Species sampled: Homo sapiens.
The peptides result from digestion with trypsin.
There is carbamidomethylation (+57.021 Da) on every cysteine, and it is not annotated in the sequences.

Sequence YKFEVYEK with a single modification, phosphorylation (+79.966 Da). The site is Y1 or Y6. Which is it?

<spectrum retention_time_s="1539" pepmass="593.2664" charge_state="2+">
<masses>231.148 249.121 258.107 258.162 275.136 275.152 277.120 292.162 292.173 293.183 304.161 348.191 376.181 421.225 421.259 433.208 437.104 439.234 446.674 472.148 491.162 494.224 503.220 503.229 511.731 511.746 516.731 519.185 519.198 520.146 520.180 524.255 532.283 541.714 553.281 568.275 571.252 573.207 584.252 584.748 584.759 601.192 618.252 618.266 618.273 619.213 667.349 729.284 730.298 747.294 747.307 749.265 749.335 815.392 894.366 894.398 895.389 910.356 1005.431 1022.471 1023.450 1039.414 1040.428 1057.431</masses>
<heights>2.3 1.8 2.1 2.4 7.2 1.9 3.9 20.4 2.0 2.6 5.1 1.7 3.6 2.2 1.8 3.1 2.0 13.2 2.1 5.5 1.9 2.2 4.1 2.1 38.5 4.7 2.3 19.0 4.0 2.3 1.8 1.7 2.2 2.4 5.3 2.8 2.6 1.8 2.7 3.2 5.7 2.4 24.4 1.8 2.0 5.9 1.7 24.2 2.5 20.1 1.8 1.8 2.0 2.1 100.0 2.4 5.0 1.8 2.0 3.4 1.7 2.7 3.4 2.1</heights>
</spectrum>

Compatible with y7++ at 511.731, y4 at 618.252 and y6 at 894.366: Y6. Not compatible: Y1. The modification sits at Y6, so the peptide is YKFEVY(+79.97)EK.

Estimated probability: 99%
Fragment ions:
519.19: y3
618.25: y4
747.29: y5
894.37: y6
511.73: y7++
292.16: b2
439.23: b3
568.28: b4
667.35: b5
1039.41: b7
729.28: y5-H2O
1005.43: y7-NH3
503.22: y7-NH3++
275.14: b2-NH3
421.23: b3-H2O
584.25: p-H2O++
584.75: p-NH3++
249.12: internal FE-CO
277.12: internal FE
472.15: internal EVY(+79.97)
601.19: internal EVY(+79.97)E
619.21: internal FEVY(+79.97)